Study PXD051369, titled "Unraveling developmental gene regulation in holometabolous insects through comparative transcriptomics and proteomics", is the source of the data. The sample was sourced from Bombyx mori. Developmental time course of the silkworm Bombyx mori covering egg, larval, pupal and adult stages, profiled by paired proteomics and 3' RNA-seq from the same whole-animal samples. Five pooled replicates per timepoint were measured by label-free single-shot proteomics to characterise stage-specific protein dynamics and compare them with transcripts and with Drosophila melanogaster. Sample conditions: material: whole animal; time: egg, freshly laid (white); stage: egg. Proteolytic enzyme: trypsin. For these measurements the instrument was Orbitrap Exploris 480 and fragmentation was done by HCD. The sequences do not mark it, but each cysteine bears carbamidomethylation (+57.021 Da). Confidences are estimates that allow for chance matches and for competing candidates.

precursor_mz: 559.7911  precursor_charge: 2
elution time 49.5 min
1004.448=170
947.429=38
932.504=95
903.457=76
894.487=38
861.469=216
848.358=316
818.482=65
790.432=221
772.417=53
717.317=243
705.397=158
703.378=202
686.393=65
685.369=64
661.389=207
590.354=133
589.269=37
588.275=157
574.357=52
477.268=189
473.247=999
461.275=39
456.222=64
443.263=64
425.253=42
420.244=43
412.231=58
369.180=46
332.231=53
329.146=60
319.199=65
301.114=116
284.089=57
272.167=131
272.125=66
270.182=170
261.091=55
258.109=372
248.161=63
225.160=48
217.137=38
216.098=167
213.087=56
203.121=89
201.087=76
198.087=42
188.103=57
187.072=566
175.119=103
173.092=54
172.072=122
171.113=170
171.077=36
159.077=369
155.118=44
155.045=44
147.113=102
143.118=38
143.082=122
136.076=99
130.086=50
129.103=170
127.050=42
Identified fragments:
| m/z | ion |
|---|---|
| 147.11 | y1 |
| 248.16 | y2 |
| 319.20 | y3 |
| 420.24 | y4 |
| 477.27 | y5 |
| 590.35 | y6 |
| 661.39 | y7 |
| 790.43 | y8 |
| 861.47 | y9 |
| 932.50 | y10 |
| 187.07 | b2 |
| 258.11 | b3 |
| 329.15 | b4 |
| 129.10 | y1-H2O |
| 130.09 | y1-NH3 |
| 772.42 | y8-H2O |
| 159.08 | a2 |
| 272.13 | internal AAE |
Match: DAAAEALGTATK
Confidence: 0.99
Mods: none
Elemental formula: C46H79N13O19
Theoretical neutral mass: 1117.5615 Da
Share of listed intensity explained: 38%
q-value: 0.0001
From protein: TOG domain-containing protein (A0A8R2C6M2)
Residues: 464-475
Observed mass: 1117.568 Da
Residues whose order the peaks leave open: D1-A2
Likely also present: LGVMEDPSNR, charge 2, m/z 559.27; its peaks: b2 171.11, y1 175.12, b3 270.18, y4 473.25, y5 588.28, y6 717.32, y7 848.36, y8 947.43, y9 1004.45